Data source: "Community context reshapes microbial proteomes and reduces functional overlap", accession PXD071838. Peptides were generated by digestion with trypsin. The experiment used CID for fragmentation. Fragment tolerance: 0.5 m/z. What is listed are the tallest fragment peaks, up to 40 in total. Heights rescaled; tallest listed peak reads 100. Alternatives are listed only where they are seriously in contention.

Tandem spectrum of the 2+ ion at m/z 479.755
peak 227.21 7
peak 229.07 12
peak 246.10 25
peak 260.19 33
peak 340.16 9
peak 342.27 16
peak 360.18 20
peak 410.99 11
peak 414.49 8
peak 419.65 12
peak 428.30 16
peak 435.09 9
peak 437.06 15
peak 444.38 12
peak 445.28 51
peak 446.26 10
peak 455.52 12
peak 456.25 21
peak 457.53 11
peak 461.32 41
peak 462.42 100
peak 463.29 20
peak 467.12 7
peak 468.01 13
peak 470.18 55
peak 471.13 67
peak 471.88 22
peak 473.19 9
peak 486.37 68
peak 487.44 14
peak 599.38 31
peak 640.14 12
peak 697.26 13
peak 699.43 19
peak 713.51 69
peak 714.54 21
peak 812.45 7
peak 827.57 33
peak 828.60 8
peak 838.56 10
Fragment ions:
* 260.19 = y2 +IK
* 486.37 = y4 +PE
* 599.38 = y5 +I
* 713.51 = y6 +N
* 827.57 = y7 +N
* 414.49 = y7++
* 246.10 = b2 +MN
* 360.18 = b3 +N
* 473.19 = b4 +I
* 699.43 = b6 +PE
* 812.45 = b7 +I
* 229.07 = b2-NH3
* 342.27 = b3-H2O
* 456.25 = b4-NH3
* 471.13 = precursor-H2O++
* 487.44 = y4 13C
* 714.54 = y6 13C
* 828.60 = y7 13C
Peptide matches:
* MNNIPEIK	99%
Mods: none; Chemical formula: C41H71N11O13S; Theoretical neutral mass: 957.4954 Da; Share of listed intensity explained: 51%; Bonds covered: 6 of 7; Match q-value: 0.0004; Neutral mass: 957.495 Da